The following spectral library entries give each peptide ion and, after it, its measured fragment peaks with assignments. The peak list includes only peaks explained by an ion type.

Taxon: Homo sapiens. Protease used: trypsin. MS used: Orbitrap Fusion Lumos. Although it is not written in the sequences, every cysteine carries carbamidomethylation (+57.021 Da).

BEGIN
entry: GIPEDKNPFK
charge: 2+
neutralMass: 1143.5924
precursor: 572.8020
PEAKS
- (487.751,999) y8++
- (143.117,346) a2+
- (974.491,331) y8+
- (748.397,181) y6+
- (877.439,153) y7+
- (147.112,95) y1+
- (584.267,89) int. PEDKN
- (199.107,85) int. PE-CO
- (129.102,78) y1-H2O+
- (227.102,73) int. PE
- (391.234,73) y3+
- (342.129,62) int. PED
- (633.368,61) y5+
- (505.275,50) y4+
- (171.113,45) b2+
- (478.745,36) y8-H2O++
- (130.086,35) y1-NH3+
- (294.181,26) y2+
END
Match probability: 99%